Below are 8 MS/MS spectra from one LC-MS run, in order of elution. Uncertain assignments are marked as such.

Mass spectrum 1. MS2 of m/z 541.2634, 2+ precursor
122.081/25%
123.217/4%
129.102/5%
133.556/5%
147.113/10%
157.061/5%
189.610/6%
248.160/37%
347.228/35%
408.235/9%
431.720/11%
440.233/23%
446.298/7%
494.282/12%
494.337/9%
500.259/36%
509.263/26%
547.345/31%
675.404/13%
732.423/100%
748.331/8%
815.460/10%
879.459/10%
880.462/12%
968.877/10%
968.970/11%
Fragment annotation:
y1	147.113
y2	248.160
y3	347.228
y4	446.298
y5	547.345
y6	675.404
y7	732.423
y8	879.459
y8(2+)	440.233
y1-18	129.102
y8-64	815.460
y8-64(2+)	408.235
y8-17(2+)	431.720
precursor-64(2+)	509.263
Top hit: SDM(+15.99)GQTVVTK (0.99)

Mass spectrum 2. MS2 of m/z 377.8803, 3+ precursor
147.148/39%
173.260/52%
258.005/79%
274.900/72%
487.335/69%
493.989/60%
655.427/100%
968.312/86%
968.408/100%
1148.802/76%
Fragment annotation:
y4	487.335
y6	655.427
Top hit: FSQNPAAIKR (0.60)

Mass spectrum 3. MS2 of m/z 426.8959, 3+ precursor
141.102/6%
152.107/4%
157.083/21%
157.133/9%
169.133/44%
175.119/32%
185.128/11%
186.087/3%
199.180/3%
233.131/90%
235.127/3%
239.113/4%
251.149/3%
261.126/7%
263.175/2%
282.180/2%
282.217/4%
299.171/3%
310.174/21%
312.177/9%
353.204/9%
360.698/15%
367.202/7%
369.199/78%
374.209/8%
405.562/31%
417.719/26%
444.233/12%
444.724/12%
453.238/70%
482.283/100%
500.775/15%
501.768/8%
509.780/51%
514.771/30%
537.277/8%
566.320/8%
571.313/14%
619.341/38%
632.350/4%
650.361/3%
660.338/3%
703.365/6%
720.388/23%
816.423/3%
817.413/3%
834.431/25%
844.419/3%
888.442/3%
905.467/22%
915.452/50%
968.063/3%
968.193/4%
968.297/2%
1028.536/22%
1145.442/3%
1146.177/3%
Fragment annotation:
y1	175.119
y2	312.177
y3	369.199
y4	482.283
y5	619.341
y5(2+)	310.174
y6	720.388
y6(2+)	360.698
y7	834.431
y7(2+)	417.719
y8	905.467
y8(2+)	453.238
y9(2+)	509.780
y10(2+)	566.320
b2	261.126
b3	374.209
b6	660.338
y6-17	703.365
y7-18	816.423
y8-17	888.442
y8-18(2+)	444.233
y8-17(2+)	444.724
y9-18(2+)	500.775
a2	233.131
precursor-64(3+)	405.562
internal-IA-28	157.133
internal-IA	185.128
internal-AN	186.087
internal-TH	239.113
internal-HL	251.149
internal-IAN	299.171
Top hit: M(+15.99)IIANTHLGHR (0.99)

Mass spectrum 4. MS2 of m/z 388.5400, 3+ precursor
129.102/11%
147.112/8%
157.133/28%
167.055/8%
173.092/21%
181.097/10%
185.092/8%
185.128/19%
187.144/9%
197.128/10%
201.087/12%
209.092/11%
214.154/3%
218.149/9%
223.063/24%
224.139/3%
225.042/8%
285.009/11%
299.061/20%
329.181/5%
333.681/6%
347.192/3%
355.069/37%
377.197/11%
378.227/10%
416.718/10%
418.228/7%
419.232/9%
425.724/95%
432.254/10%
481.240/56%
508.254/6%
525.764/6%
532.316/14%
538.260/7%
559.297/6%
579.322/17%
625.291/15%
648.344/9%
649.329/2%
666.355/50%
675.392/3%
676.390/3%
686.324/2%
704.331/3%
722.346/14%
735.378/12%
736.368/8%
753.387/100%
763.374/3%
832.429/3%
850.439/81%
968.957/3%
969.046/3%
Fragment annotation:
y1	147.112
y3	432.254
y4	579.322
y5	666.355
y5(2+)	333.681
y6	753.387
y6(2+)	377.197
y7	850.439
y7(2+)	425.724
y9(2+)	525.764
b2	185.128
y1-18	129.102
y5-18	648.344
y5-17	649.329
y6-18	735.378
y7-18	832.429
y7-18(2+)	416.718
y8-18(2+)	481.240
a2	157.133
internal-AE-28	173.092
internal-PS	185.092
internal-AE	201.087
internal-PSSFRE	704.331
Top hit: LAEPSSFREK (0.99)

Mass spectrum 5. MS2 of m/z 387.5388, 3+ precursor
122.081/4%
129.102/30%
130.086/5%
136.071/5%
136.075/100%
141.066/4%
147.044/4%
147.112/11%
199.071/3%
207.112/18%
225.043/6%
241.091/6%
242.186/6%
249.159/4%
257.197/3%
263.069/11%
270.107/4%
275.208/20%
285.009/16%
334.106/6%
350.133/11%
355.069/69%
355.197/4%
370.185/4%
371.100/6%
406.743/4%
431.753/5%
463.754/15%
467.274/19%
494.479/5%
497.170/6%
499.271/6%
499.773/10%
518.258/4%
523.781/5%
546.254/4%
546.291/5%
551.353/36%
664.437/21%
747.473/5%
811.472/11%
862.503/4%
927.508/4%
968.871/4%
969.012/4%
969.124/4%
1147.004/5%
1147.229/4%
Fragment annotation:
y1	147.112
y2	275.208
y4	551.353
y5	664.437
y6	811.472
y7(2+)	463.754
y8(2+)	499.271
b3	350.133
b4	497.170
y1-18	129.102
y1-17	130.086
y2-18	257.197
y6-64	747.473
y7-64	862.503
y7-64(2+)	431.753
y8-64(2+)	467.274
b5-64	546.254
a2	207.112
internal-LK	242.186
internal-DM(+15.99)	263.069
internal-ADM(+15.99)	334.106
imm Y	136.075
Top hit: YADM(+15.99)IYLKK (0.99)

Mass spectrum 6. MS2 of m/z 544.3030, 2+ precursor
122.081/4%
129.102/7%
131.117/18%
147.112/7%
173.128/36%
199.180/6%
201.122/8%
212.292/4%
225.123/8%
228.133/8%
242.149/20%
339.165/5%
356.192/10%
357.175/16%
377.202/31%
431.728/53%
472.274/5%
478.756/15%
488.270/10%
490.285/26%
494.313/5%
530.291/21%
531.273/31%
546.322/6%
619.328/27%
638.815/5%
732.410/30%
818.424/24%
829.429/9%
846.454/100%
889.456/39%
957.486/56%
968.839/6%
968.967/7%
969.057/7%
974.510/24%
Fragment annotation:
y1	147.112
y3	377.202
y4	490.285
y5	619.328
y6	732.410
y7	846.454
y8	974.510
b2	242.149
b3	356.192
y1-18	129.102
y4-18	472.274
y7-17	829.429
y8-17	957.486
y8-18(2+)	478.756
b2-17	225.123
b3-17	339.165
internal-NL	228.133
internal-NLE	357.175
Top hit: IQNLEITEK (0.99)

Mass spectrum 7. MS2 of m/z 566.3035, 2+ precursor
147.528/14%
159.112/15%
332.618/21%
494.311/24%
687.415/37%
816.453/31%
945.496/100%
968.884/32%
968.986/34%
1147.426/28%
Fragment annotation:
y6	687.415
y7	816.453
y8	945.496
a2	159.112
Top hit: SVEESVNVLR (0.90)

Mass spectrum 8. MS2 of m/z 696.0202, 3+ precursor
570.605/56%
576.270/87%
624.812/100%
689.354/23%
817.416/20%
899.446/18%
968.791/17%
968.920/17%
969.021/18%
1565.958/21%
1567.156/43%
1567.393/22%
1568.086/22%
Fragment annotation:
y5	576.270
y6	689.354
y7	817.416
b8	899.446
Top hit: LQATQIDEIAADQISENAR (0.60)

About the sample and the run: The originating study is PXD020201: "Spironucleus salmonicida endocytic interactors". The sample is from Spironucleus salmonicida. Sample conditions: extract: native anti-HA co-immunoprecipitation eluate. Digestion: trypsin. Run on Orbitrap Fusion Lumos.